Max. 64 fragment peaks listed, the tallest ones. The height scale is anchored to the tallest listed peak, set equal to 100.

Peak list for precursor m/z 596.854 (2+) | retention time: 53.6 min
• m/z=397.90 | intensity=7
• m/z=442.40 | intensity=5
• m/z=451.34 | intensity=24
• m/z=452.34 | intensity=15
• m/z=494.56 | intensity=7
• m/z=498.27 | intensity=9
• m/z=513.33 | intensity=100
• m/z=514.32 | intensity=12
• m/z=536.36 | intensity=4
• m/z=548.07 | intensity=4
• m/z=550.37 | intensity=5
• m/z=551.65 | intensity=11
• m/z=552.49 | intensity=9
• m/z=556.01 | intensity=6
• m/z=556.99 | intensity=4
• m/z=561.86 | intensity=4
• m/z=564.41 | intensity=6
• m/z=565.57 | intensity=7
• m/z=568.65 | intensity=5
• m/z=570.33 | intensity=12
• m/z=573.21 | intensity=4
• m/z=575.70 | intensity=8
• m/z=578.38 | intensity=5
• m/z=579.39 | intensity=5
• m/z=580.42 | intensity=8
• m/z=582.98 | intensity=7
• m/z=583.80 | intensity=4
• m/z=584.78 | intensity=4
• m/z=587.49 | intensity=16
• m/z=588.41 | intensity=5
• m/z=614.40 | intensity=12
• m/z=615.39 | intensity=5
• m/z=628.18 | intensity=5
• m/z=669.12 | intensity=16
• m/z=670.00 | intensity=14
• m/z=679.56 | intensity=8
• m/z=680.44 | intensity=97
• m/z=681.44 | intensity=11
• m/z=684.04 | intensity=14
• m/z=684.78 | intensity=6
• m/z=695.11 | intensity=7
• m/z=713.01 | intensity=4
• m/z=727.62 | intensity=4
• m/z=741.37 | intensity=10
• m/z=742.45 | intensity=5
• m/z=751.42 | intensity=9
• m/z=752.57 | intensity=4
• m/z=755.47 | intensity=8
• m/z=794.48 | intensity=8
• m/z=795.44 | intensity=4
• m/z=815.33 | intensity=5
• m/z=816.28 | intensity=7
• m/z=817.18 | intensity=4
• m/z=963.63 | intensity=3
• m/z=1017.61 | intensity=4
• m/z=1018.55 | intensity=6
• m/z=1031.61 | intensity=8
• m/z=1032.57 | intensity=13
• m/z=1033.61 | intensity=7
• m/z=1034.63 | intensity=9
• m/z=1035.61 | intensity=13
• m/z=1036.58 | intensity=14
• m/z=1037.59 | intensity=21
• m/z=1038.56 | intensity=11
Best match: (+304.21)-FLDAPAVR
Probability: 95%
Not ruled out: none
Chemical formula: C49[13C]7H90N12[15N]2O14; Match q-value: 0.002; Organism: Homo sapiens; Peptide ends: one end was not made by the enzyme; Residues whose order the peaks leave open: L2-D3, P5-V7
Labelled peaks:
ion	m/z
y5	513.33
y7	741.37
b1	452.34
b3	680.44
b4	751.42
b7	1018.55
y5 13C	514.32
b3 13C	681.44
y7 13C	742.45
b4 13C	752.57

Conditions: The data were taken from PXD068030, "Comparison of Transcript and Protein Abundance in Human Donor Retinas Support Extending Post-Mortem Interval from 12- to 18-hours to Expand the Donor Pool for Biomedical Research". The sample originates from Homo sapiens. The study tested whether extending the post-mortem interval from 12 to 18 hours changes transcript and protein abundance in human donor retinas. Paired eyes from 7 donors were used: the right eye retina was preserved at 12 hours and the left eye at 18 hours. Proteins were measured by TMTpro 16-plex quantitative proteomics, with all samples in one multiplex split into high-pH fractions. The digesting enzyme was trypsin. Recorded with CID fragmentation (instrument: Orbitrap Eclipse). Fragment masses are of low resolution, good to about 0.5 m/z.